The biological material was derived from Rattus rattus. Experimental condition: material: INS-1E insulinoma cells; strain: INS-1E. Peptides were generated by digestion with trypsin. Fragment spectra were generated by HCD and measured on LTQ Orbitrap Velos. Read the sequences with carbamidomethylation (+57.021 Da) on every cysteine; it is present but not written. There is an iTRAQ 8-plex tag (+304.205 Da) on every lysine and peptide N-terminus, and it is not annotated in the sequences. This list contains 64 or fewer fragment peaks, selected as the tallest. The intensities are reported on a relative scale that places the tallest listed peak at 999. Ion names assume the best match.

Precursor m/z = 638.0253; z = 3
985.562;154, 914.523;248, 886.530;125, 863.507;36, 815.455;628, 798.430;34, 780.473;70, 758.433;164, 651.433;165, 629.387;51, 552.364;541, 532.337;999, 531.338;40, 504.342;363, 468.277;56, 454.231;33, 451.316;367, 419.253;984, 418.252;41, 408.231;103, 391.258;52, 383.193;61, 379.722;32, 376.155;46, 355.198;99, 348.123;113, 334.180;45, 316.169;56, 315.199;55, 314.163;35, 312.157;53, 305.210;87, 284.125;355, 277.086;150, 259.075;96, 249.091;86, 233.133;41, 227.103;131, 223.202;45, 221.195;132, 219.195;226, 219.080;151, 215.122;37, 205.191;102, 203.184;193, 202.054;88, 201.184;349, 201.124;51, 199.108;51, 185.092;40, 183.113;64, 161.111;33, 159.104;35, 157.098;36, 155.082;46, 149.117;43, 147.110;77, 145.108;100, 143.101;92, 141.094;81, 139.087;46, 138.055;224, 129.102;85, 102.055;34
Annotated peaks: 451.316 [y1]; 552.364 [y2]; 651.433 [y3]; 780.473 [y4]; 419.253 [b1]; 532.337 [b2]; 629.387 [b3]; 758.433 [b4]; 815.455 [b5]; 914.523 [b6]; 985.562 [b7]; 863.507 [y5-CH4SO]; 798.430 [b5-NH3]; 391.258 [a1]; 504.342 [a2]; 886.530 [a6]; 129.102 [internal-GV-CO]; 157.098 [internal-GV]; 183.113 [internal-VT-H2O]; 199.108 [internal-PE-CO]; 201.124 [internal-VT]; 219.080 [internal-AM(ox)]; 227.103 [internal-PE]; 249.091 [internal-M(ox)E-CO]; 259.075 [internal-M(ox)E-H2O]; 277.086 [internal-M(ox)E]; 284.125 [internal-PEG]; 348.123 [internal-AM(ox)E]; 376.155 [internal-M(ox)EV]; 383.193 [internal-PEGV]; 454.231 [internal-PEGVA]; 102.055 [imm E]; 305.210 [cleaved tag]
Leading candidate: NLPEGVAM(ox)EVTK (prob. 0.99)
Modifications: oxidation on M8; Chemical formula: C69[13C]14H142N20[15N]2O26S; Calculated mass: 1911.0597 Da; Matched intensity: 71%; Bonds covered: 11 of 11; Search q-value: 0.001; Order not shown by the fragments: none